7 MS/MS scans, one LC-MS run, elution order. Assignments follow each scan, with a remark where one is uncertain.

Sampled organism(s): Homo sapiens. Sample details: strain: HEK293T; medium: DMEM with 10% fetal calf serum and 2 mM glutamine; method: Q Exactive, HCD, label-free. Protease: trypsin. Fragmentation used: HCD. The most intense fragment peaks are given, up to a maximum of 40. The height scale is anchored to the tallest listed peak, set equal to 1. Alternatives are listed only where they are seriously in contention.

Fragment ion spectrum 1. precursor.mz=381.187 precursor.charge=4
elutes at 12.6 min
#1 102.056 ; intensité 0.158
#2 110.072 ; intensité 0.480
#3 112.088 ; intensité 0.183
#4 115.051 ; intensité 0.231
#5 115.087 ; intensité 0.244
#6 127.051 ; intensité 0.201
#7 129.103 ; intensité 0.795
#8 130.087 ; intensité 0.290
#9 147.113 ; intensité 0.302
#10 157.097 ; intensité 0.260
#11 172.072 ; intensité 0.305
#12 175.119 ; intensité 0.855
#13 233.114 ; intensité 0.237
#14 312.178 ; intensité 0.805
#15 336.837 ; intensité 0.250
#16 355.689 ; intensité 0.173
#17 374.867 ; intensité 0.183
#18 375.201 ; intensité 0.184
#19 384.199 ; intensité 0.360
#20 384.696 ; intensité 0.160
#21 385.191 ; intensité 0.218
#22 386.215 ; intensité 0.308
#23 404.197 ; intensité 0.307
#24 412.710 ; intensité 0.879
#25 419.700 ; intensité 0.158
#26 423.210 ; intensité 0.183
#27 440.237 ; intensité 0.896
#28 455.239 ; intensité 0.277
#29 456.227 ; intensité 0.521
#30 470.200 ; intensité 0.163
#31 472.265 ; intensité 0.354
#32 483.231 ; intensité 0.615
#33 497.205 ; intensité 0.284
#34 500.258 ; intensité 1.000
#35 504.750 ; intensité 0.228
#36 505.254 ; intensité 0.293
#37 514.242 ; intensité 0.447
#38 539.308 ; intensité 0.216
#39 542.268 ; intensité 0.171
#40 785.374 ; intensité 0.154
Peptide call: [Acetyl]-GSRGNPSGGGNVQHR (prob. 99%)
Monoisotopic mass: 1520.7192 Da; Explained intensity: 54%; Measured neutral mass: 1520.719 Da
What each peak is:
ion	m/z
y3+	440.237
y8++	412.710
y1+	175.119
y2+	312.178
y9++	456.227
immonium H	110.072
b5+	514.242
y7++	384.199
y8-NH3++	404.197
internal-GN	172.072
b5-NH3+	497.205
y10+++	336.837
internal-GG	115.051
y10++	504.750
y4+	539.308
immonium R-NH3	112.088
y3-NH3+	423.210
y6++	355.689
internal-PSGGGN	470.200

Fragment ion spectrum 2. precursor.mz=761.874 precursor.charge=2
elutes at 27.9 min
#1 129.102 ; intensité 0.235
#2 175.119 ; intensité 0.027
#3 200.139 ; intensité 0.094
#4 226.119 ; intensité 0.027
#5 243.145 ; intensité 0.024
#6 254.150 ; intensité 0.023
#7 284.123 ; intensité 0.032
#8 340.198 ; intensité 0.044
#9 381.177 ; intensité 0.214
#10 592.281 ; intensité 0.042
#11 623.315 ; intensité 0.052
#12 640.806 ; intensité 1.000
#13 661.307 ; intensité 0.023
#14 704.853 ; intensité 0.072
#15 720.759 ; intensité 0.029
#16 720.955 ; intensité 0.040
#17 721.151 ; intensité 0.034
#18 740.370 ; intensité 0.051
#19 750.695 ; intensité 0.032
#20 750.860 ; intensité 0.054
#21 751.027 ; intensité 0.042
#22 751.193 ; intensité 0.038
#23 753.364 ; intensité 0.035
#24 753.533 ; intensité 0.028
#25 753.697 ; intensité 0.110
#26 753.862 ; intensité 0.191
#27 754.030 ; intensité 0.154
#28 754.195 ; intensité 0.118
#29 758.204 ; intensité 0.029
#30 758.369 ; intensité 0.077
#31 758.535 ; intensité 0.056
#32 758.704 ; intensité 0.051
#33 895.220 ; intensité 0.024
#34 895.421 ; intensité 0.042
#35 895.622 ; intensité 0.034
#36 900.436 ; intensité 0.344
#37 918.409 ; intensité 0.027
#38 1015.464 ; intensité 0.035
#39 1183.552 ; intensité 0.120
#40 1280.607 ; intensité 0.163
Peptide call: [Carbamyl]-AKPPADPAAAASPC[Carbamidomethyl]R (prob. 99%)
Monoisotopic mass: 1521.7358 Da; Explained intensity: 58%; Measured neutral mass: 1521.733 Da
What each peak is:
ion	m/z
y13++	640.806
y9+	900.436
internal-PPAD	381.177
y13+	1280.607
y12+	1183.552
y14++	704.853
b6+	623.315
b3+	340.198
y12++	592.281
p-NH3++	753.364
y10+	1015.464
internal-PAD	284.123
y1+	175.119
b2-NH3+	226.119
b2+	243.145
y6+	661.307

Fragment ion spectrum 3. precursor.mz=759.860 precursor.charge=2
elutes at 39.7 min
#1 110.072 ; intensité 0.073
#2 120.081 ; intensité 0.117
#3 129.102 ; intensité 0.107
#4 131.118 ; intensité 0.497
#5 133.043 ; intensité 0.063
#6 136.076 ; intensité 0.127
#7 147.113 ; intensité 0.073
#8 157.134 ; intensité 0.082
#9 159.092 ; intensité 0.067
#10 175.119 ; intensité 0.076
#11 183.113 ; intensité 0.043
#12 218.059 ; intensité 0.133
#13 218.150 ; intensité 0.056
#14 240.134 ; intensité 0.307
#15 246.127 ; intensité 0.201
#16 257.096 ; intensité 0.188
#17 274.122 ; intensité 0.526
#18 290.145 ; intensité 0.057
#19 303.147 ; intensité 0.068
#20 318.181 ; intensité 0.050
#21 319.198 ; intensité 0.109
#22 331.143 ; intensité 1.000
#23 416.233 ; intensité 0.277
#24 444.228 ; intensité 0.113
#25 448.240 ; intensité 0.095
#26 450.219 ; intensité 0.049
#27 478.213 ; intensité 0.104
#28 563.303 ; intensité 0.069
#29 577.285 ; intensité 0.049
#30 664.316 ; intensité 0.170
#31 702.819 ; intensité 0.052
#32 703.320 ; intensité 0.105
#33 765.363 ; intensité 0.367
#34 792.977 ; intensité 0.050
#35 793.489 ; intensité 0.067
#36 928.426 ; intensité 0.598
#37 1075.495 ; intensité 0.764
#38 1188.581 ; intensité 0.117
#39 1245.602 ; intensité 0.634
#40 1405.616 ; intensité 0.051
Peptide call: LC[Carbamidomethyl]GLFYTSEETAK (prob. 99%)
Monoisotopic mass: 1517.7072 Da; Explained intensity: 78%; Measured neutral mass: 1517.705 Da
What each peak is:
ion	m/z
b3+	331.143
y9+	1075.495
y11+	1245.602
y8+	928.426
b2+	274.122
y7+	765.363
a4+	416.233
a2+	246.127
y6+	664.316
internal-C[Carbamidomethyl]G	218.059
immonium Y	136.076
immonium F	120.081
y10+	1188.581
b4+	444.228
y3+	319.198
y1-H2O+	129.102
y12++	703.320
internal-C[Carbamidomethyl]GLF	478.213
y4+	448.240
y1+	147.113
a3+	303.147
immonium C(cam)	133.043
y2+	218.150
internal-GLF	318.181
y5+	577.285

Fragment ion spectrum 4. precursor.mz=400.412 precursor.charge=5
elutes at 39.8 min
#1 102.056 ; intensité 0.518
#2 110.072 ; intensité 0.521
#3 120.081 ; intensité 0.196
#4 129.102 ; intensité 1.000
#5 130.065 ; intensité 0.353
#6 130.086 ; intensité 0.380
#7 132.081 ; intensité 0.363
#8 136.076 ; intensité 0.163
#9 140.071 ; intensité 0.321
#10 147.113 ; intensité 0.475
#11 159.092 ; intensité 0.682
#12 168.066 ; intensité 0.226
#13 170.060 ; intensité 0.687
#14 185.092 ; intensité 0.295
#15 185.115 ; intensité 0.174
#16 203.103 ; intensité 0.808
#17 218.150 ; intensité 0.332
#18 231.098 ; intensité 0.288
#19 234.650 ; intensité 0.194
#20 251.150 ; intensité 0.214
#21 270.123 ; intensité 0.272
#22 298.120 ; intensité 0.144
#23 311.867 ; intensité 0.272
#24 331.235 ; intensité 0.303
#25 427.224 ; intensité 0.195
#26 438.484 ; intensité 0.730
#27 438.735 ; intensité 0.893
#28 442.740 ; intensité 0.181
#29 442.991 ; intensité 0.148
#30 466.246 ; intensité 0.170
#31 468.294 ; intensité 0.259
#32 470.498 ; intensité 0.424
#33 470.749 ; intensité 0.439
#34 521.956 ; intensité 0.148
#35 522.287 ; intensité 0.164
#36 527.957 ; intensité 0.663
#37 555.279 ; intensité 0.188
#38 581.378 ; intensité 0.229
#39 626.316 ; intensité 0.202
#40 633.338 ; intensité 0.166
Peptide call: TEWSREEEEKLLHLAK (prob. 90%)
Monoisotopic mass: 1997.0218 Da; Explained intensity: 46%; Measured neutral mass: 1997.024 Da
What each peak is:
ion	m/z
y1-H2O+	129.102
a2+	203.103
immonium W	159.092
y13+++	527.957
immonium H	110.072
immonium E	102.056
y1+	147.113
y1-NH3+	130.086
y2+	218.150
y3+	331.235
b2+	231.098
y4+	468.294
y5+	581.378
y4++	234.650

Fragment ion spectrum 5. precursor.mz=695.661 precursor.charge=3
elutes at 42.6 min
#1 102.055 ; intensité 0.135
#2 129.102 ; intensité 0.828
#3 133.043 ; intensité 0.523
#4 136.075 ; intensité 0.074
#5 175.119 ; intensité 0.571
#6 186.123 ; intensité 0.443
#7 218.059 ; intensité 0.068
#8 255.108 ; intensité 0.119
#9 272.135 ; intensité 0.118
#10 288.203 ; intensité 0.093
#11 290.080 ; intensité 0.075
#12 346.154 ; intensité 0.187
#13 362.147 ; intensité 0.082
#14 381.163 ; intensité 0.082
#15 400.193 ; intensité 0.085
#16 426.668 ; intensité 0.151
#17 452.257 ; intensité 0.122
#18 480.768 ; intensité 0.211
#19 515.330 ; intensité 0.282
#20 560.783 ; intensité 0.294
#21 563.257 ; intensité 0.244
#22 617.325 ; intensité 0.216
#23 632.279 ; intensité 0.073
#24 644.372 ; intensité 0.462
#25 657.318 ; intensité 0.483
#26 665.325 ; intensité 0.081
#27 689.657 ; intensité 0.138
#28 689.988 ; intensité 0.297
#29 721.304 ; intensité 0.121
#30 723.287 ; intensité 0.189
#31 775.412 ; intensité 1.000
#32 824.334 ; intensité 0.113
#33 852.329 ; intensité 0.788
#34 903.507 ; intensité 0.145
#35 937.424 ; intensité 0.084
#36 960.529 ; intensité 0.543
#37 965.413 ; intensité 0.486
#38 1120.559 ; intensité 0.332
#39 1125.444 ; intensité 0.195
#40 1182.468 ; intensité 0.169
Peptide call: DRQYC[Carbamidomethyl]ELC[Carbamidomethyl]GKMENLLR (prob. 99%)
Monoisotopic mass: 2083.9602 Da; Explained intensity: 90%; Measured neutral mass: 2083.961 Da
What each peak is:
ion	m/z
y6+	775.412
b6+	852.329
y1+	175.119
y8+	960.529
immonium C(cam)	133.043
b7+	965.413
y15+++	657.318
y5+	644.372
internal-GK	186.123
y9+	1120.559
p-NH3+++	689.988
y9++	560.783
y4+	515.330
b4+	563.257
y10++	617.325
y8++	480.768
b8+	1125.444
b5+	723.287
internal-C[Carbamidomethyl]GK	346.154
b9+	1182.468
b6++	426.668
y7+	903.507
p-H2O+++	689.657
immonium E	102.055
y7++	452.257
b11++	721.304
b2-NH3+	255.108
b2+	272.135
a6+	824.334
y2+	288.203
b3+	400.193
a7+	937.424
b5++	362.147
internal-C[Carbamidomethyl]E	290.080
immonium Y	136.075
internal-C[Carbamidomethyl]G	218.059

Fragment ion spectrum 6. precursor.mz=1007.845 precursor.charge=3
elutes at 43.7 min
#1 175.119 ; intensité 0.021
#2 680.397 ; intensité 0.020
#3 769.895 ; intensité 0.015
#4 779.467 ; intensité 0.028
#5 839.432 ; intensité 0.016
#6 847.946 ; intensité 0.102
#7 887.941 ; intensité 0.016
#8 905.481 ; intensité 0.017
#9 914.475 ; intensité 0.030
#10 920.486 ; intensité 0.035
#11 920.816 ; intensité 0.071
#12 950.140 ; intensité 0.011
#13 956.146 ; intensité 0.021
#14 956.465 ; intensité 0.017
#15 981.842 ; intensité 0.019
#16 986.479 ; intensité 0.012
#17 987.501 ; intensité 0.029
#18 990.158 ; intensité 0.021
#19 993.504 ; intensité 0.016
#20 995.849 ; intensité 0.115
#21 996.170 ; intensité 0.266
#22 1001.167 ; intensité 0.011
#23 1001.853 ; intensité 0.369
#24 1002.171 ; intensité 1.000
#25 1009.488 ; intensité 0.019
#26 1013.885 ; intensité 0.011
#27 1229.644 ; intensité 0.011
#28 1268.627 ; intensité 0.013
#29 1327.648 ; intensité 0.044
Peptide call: FDRLLFFWSDRRNPHEVQPAYATR (prob. 60%)
Measured neutral mass: 3020.513 Da
What each peak is:
ion	m/z
p-NH3+++	1002.171
y14++	847.946
y22+++ iso1	920.816
b10+	1327.648
y22+++	920.486
y1+	175.119
y8+	905.481
y14-NH3++	839.432
y13++	769.895
y11+	1268.627

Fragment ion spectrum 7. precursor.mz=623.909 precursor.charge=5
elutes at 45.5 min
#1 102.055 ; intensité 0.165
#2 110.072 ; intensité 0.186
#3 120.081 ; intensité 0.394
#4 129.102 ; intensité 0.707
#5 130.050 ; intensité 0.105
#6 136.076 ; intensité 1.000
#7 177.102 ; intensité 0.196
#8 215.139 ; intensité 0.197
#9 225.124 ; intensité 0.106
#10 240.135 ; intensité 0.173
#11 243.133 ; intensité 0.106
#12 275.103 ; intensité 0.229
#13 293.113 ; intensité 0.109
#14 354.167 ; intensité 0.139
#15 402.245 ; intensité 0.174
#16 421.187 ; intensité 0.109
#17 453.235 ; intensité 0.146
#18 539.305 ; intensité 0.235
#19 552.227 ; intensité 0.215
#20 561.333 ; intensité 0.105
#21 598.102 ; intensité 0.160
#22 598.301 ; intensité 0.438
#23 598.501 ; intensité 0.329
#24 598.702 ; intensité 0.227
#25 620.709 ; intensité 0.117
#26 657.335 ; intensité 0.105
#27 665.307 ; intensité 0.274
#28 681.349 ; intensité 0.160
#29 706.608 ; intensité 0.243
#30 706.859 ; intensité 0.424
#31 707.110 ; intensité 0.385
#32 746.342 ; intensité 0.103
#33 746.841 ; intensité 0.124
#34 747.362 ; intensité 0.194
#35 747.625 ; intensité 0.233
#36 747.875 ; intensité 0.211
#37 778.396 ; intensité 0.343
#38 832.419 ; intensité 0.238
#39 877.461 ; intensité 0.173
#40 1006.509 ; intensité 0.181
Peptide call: [Acetyl]-SYAEKPDEITKDEWMEKLNNLHVQR (prob. 90%)
Monoisotopic mass: 3114.5080 Da; Explained intensity: 39%; Measured neutral mass: 3114.509 Da
What each peak is:
ion	m/z
immonium Y	136.076
y24^5 iso1	598.301
y24^5 iso2	598.501
y20+++	832.419
y4+	539.305
b2-H2O+	275.103
y24^5 iso3	598.702
immonium H	110.072
y3+	402.245
a1+	102.055
y24^5	598.102
b2+	293.113
b1+	130.050
y9++	561.333